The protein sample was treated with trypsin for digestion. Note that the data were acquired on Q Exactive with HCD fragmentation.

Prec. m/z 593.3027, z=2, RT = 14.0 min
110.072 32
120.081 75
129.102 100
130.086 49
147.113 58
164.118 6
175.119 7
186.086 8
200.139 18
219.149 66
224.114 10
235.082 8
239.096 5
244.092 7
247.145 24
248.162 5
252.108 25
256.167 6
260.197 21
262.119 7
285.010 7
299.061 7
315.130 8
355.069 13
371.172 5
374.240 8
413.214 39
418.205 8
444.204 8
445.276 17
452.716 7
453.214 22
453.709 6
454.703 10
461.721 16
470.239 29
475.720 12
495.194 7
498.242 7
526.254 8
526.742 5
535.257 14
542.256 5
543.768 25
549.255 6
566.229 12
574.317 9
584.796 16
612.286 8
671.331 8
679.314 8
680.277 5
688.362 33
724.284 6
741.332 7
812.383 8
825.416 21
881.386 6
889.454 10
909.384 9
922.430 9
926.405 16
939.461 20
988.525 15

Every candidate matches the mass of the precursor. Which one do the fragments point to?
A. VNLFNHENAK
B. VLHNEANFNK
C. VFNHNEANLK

Answer: C, VFNHNEANLK. The number of matched b and y ions is 2 for A, 2 for B and 17 for C.

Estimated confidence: 99%
Peak assignments: 129.102: y1-H2O, 120.081: F immonium, 219.149: a2, 147.113: y1, 130.086: y1-NH3, 413.214: y7++, 688.362: y6, 110.072: H immonium, 470.239: y8++, 252.108: internal NH, 543.768: y9++, 247.145: b2, 825.416: y7, 260.197: y2, 939.461: y8, 445.276: y4, 584.796: prec-NH3++, 461.721: y8-NH3++, 926.405: b8, 535.257: y9-NH3++, 454.703: b8-H2O++, 224.114: internal NH-CO, 574.317: y5, 922.430: y8-NH3, 909.384: b8-NH3, 315.130: internal NEA, 186.086: internal AN, 612.286: b5, 671.331: y6-NH3, 374.240: y3, 244.092: internal NE, 495.194: internal NHNE, 262.119: internal FN, 498.242: b4, 741.332: b6, 371.172: b6++